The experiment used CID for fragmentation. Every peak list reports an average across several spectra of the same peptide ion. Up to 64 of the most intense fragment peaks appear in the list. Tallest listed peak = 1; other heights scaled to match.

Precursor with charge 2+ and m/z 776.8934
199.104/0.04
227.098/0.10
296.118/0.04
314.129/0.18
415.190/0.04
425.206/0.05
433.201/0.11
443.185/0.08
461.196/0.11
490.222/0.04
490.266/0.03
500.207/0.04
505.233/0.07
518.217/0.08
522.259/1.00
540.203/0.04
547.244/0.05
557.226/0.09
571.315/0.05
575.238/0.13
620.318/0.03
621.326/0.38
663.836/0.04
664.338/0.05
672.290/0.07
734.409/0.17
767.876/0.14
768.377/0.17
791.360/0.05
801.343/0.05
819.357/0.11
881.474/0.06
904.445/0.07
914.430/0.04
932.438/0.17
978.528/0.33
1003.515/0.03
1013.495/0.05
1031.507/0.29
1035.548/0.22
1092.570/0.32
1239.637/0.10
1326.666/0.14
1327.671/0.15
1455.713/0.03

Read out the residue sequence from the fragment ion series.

Precursor m/z 776.8934, charge 2+, neutral mass 1551.772 Da.

Reading the y ions from the C-terminus, with water plus a proton (19.018) as the start:
y 425.206: +406.188 = a gap, left open
y 522.259: +97.053 = P
y 621.326: +99.067 = V
y 734.409: +113.083 = L/I
y 881.474: +147.065 = F
y 978.528: +97.054 = P
y 1035.548: +57.020 = G
y 1092.570: +57.022 = G
y 1239.637: +147.067 = F
y 1326.666: +87.029 = S
y 1455.713: +129.047 = E
Between the last y ion and the whole peptide (MH+): 97.07 = P

Take a proton (1.007) as the start and read the b series from the N-terminus:
b2 227.098: +226.091 = possibly E + P
b3 314.129: +87.031 = S
b4 461.196: +147.067 = F
b5 518.217: +57.021 = G
b6 575.238: +57.021 = G
b7 672.290: +97.052 = P
b8 819.357: +147.067 = F
b9 932.438: +113.081 = L/I
b10 1031.507: +99.069 = V

Partial sequence: PESFGGPFLVP[406.188 Da]. L is written for L/I.

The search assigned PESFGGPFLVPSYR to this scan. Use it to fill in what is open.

406.188 = SYR (calculated 406.196)
Its calculated mass is 1551.772 Da, and the precursor gives 1551.772.

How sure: near certain, 99%
Peak annotations: 199.104 -> a2; 227.098 -> b2; 296.118 -> b3-H2O; 314.129 -> b3; 425.206 -> y3; 433.201 -> a4; 443.185 -> b4-H2O; 461.196 -> b4; 490.222 -> a5; 500.207 -> b5-H2O; 505.233 -> y4-NH3; 518.217 -> b5; 522.259 -> y4; 547.244 -> a6; 557.226 -> b6-H2O; 575.238 -> b6; 620.318 -> y11(2+); 621.326 -> y5; 663.836 -> y12(2+); 664.338 -> y12(2+) M+1; 672.290 -> b7; 734.409 -> y6; 767.876 -> prec-H2O(2+); 768.377 -> prec-NH3(2+); 791.360 -> a8; 801.343 -> b8-H2O; 819.357 -> b8; 881.474 -> y7; 904.445 -> a9; 914.430 -> b9-H2O; 932.438 -> b9; 978.528 -> y8; 1003.515 -> a10; 1013.495 -> b10-H2O; 1031.507 -> b10; 1035.548 -> y9; 1092.570 -> y10; 1239.637 -> y11; 1326.666 -> y12; 1327.671 -> y12 M+1; 1455.713 -> y13